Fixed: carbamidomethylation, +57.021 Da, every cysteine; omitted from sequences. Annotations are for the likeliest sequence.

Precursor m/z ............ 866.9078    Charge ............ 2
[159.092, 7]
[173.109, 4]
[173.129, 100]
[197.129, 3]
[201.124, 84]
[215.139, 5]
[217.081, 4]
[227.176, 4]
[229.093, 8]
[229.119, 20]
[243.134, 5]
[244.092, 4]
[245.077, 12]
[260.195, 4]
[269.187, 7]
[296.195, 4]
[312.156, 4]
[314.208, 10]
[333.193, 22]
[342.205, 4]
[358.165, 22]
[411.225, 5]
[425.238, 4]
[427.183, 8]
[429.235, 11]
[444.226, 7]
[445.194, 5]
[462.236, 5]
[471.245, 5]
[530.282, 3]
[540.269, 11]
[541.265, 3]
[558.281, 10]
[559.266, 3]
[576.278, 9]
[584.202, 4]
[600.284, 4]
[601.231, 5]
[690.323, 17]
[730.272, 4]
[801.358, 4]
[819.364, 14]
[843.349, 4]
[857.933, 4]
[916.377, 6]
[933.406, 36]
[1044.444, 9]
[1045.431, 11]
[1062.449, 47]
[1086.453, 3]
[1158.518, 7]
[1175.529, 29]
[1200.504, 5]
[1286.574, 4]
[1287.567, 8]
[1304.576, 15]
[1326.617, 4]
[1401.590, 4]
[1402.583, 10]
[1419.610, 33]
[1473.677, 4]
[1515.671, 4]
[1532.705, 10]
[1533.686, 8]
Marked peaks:
333.193,y2
462.236,y3
576.278,y4
690.323,y5
819.364,y6
933.406,y7
1062.449,y8
1175.529,y9
1304.576,y10
1419.610,y11
201.124,b2
314.208,b3
429.235,b4
558.281,b5
444.226,y3-H2O
801.358,y6-H2O
916.377,y7-NH3
1044.444,y8-H2O
1045.431,y8-NH3
1158.518,y9-NH3
1286.574,y10-H2O
1401.590,y11-H2O
1402.583,y11-NH3
1515.671,y12-NH3
296.195,b3-H2O
411.225,b4-H2O
540.269,b5-H2O
173.129,a2
530.282,a5
215.139,internal EL-CO
217.081,internal DE-CO
227.176,internal LL
229.093,internal NN
229.119,internal LD
243.134,internal EL
244.092,internal EN
245.077,internal DE
342.205,internal LLD
471.245,internal LLDE
159.092,W immonium
Interpretation: SLLDELENENNEWK - 99%
Modifications: none
Calculated mass: 1731.7952 Da
Intensity explained: 82%
Backbone bonds with an ion: 11 of 13

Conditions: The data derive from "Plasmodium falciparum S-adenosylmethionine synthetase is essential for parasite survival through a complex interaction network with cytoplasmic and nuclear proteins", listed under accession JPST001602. The study characterises S-adenosylmethionine synthetase (PfSAMS) of Plasmodium falciparum with a conditional knockdown and proximity-dependent biotin identification (BioID). Parasite lines expressing PfSAMS fused to GFP-BirA were biotin-labelled, and biotinylated proteins from schizonts or gametocytes were enriched on streptavidin and compared with controls to define the PfSAMS interaction network. Biotin labelling (50 µM); streptavidin bead enrichment; SP3 tryptic digestion; nanoLC on HSS-T3 C18 with a 40-min gradient; Orbitrap Exploris 480 positive-mode DDA Top10; label-free quantification in MaxQuant; three technical replicates. Recorded for this sample: organism: Plasmodium falciparum; strain: NF54; extract: streptavidin pull-down of biotinylated proteins; method: nanoLC-MS/MS Orbitrap Exploris 480 DDA positive mode. Proteins were subjected to digestion with trypsin. The data were collected using HCD fragmentation.